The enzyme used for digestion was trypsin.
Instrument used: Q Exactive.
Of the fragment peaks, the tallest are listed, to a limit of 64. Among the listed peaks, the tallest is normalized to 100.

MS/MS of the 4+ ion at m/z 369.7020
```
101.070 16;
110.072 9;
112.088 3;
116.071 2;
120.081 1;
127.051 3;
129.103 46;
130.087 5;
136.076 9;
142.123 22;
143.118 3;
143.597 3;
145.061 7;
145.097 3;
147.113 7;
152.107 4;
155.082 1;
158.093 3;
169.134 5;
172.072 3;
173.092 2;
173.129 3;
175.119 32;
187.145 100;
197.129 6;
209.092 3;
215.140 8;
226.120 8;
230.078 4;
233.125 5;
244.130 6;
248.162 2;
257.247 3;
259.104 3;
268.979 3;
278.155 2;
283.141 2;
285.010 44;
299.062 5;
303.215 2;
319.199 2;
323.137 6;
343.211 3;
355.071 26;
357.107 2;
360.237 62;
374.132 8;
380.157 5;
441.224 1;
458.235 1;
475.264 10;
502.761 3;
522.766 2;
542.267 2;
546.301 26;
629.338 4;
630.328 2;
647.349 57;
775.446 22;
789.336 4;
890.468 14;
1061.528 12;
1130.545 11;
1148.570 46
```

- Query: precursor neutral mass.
  The neutral mass is 1474.779 Da, from (m/z − 1.00728) × 4.

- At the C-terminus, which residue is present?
  R, arginine.

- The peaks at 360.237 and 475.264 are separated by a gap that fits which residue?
  Peak-to-peak difference 115.027; matches aspartate (D), residue mass 115.027.

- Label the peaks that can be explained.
  175.119 = y1, 303.215 = y2, 360.237 = y3, 475.264 = y4, 546.301 = y5, 647.349 = y6, 775.446 = y7, 890.468 = y8, 502.761 = y9++, 1061.528 = y10, 1148.570 = y11, 215.140 = b2, 158.093 = y1-NH3, 143.597 = y2-NH3++, 343.211 = y3-NH3, 458.235 = y4-NH3, 629.338 = y6-H2O, 630.328 = y6-NH3, 197.129 = b2-H2O, 187.145 = a2, 127.051 = int(SG-H2O), 145.061 = int(SG), 145.097 = int(TA-CO), 155.082 = int(TA-H2O), 172.072 = int(GN), 173.092 = int(TA), 230.078 = int(ND), 244.130 = int(DK), 259.104 = int(SGN), 374.132 = int(SGND), 112.088 = imm. R-NH3

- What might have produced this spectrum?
  ITISGNDKTADGKR
Confidence: 99%

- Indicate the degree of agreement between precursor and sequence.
  The deviation from the calculated m/z of 369.7008 is +3.3 ppm.

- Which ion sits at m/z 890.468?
  m/z 890.468 = y8; the last 8 residues (DKTADGKR), charge 1+.